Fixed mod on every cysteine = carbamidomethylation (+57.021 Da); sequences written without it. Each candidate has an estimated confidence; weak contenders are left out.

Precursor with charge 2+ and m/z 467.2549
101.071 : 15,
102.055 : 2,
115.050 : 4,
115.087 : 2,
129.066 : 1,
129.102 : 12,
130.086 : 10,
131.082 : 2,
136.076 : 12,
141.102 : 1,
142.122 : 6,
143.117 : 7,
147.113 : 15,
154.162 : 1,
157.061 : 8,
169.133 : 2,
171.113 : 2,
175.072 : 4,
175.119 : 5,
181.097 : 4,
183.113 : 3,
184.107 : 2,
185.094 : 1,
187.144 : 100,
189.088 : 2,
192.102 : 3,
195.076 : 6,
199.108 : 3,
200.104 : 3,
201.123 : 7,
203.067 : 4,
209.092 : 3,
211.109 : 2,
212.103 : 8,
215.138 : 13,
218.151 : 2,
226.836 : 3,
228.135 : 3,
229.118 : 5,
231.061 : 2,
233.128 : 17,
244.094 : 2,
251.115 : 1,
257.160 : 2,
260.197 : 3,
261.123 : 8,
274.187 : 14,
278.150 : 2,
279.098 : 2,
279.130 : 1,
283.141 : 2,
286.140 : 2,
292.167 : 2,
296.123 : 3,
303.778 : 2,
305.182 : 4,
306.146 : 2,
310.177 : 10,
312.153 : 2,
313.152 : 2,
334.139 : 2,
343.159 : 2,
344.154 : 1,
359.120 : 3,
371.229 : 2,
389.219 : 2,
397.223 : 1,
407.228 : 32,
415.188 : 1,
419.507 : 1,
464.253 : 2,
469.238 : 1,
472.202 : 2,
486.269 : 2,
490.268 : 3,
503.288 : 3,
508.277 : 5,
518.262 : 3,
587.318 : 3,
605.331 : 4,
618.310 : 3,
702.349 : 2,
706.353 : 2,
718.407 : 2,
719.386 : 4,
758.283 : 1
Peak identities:
| m/z | ion |
|---|---|
| 147.113 | y1 +K |
| 310.177 | y2 +Y |
| 407.228 | y3 +P |
| 508.277 | y4 +T |
| 605.331 | y5 +P |
| 215.138 | b2 +TL |
| 129.102 | y1-H2O |
| 130.086 | y1-NH3 |
| 292.167 | y2-H2O |
| 389.219 | y3-H2O |
| 490.268 | y4-H2O |
| 587.318 | y5-H2O |
| 702.349 | y6-NH3 |
| 312.153 | b3-NH3 |
| 187.144 | a2 |
| 171.113 | int(PT-CO) |
| 181.097 | int(PT-H2O) |
| 184.107 | int(NP-CO) |
| 199.108 | int(PT) |
| 212.103 | int(NP) |
| 228.135 | int(LN) |
| 233.128 | int(PY-CO) |
| 261.123 | int(PY) |
| 313.152 | int(NPT) |
| 136.076 | imm Y |
Proposed peptides: {"TLNPTPYK": "99%"}
Molecular formula: C43H68N10O13 | Explained intensity: 60% | Cleavages seen: 6 of 7 | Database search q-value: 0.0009 | Protein match: Nicotinate phosphoribosyltransferase (Naprt, Q9VQX4) | Residues: 523-530 | Precursor neutral mass: 932.495 Da | Stretches of unproven order: T1-L2

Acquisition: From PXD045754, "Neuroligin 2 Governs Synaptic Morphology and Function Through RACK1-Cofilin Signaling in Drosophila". This one is from Drosophila melanogaster. Pull-down of protein complexes from Drosophila adult head lysates with GFP-Trap agarose or GST antibody plus Protein A/G agarose; trypsin digestion; LC-MS/MS on Q Exactive; searched against UniProt Drosophila proteins. Experimental condition: extract: affinity pull-down. Proteins were proteolysed with trypsin. For these measurements the instrument was Q Exactive and fragmentation was done by HCD.